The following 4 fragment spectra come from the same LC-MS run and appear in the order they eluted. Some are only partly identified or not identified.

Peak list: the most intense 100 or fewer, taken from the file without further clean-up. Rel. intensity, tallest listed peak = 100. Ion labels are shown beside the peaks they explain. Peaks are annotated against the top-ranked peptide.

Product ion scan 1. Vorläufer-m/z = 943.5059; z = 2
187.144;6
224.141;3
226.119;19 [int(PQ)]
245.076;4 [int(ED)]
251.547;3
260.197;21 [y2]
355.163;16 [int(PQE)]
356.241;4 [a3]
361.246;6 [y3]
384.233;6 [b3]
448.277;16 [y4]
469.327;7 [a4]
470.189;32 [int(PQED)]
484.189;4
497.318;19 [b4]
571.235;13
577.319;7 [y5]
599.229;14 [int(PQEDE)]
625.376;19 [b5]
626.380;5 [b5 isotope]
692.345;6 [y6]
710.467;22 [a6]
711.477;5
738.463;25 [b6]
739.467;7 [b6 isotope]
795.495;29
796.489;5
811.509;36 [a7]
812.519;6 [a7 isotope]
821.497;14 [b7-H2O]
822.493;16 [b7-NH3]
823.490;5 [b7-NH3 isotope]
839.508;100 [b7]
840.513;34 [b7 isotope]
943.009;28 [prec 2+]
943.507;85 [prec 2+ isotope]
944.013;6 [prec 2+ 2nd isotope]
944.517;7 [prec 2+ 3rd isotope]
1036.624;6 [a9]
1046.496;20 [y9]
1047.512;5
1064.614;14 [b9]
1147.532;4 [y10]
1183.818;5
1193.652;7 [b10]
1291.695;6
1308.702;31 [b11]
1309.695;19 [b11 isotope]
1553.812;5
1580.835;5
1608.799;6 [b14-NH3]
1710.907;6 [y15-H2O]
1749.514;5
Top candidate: RQVIQLTPQEDESTLK as its M+1 isotope
Match probability: 0.99
Backbone bonds with an ion: 11 of 15

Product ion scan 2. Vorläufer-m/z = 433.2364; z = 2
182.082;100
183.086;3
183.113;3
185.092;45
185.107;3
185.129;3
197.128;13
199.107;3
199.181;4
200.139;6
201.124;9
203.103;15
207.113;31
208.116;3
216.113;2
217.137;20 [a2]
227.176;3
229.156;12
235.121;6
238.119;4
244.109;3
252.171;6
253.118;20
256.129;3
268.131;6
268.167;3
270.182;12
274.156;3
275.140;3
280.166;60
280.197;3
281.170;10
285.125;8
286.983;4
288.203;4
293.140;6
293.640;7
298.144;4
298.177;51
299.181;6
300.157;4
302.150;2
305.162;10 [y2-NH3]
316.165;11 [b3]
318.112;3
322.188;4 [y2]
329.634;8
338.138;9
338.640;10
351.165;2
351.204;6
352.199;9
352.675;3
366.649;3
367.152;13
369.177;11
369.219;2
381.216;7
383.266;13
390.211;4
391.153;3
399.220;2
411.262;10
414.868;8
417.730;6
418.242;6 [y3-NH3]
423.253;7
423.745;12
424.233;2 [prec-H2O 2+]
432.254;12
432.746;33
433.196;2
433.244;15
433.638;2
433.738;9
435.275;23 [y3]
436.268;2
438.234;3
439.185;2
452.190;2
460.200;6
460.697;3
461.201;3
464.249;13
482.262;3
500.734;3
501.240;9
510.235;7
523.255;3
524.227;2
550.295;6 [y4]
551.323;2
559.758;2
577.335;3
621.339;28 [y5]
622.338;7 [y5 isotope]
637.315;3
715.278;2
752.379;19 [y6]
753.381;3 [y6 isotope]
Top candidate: LMADLFR
Match probability: 0.98
Backbone bonds with an ion: 5 of 6

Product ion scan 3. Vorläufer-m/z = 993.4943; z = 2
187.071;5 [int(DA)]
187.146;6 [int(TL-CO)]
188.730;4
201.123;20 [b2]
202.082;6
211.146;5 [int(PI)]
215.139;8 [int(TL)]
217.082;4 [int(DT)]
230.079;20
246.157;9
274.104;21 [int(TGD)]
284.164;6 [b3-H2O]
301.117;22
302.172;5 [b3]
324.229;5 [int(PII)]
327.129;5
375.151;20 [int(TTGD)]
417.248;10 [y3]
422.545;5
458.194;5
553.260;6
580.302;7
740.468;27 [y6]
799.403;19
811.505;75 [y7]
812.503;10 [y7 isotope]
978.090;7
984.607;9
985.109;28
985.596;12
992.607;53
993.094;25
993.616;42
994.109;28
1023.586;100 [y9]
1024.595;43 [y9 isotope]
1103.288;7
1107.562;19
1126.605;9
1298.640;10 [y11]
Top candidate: VTTGDTLC[+57.0215]DPDAPIILER
Match probability: 0.90
Backbone bonds with an ion: 7 of 17

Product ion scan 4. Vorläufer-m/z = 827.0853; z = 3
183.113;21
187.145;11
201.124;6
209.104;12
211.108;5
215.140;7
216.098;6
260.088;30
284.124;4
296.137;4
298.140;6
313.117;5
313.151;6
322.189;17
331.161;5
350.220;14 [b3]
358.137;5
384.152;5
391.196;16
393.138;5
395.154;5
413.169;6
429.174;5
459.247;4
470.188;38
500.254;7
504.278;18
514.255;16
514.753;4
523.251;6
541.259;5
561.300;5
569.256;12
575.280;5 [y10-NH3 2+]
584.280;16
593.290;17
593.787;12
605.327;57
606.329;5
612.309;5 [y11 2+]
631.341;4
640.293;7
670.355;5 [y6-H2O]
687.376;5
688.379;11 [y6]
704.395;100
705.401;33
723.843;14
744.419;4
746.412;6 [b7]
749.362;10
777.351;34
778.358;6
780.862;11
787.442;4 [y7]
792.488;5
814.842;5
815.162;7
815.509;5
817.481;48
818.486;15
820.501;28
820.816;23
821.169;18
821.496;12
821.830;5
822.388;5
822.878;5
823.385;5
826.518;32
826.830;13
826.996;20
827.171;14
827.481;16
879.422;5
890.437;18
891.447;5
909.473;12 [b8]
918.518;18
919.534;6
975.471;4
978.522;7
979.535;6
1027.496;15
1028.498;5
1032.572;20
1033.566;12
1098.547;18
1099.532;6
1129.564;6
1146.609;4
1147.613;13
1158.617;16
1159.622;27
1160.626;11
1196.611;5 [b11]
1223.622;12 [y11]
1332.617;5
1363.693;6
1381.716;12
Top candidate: LVHPDALYMGVGGTYDVFTGHVK as its M+3 isotope
Match probability: 0.60

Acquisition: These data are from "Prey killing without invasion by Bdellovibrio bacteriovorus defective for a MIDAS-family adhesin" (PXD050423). Experimental condition: organism: Escherichia coli prey with Bdellovibrio bacteriovorus predator; strain: B. bacteriovorus HD100 Δbd0875 on E. coli S17-1; material: empty bdelloplasts enriched by Percoll gradient; genotype: predator deletion of bd0875 (MIDAS adhesin). Peptides were generated by digestion with trypsin. Mass spectrometer Q Exactive, fragmentation HCD.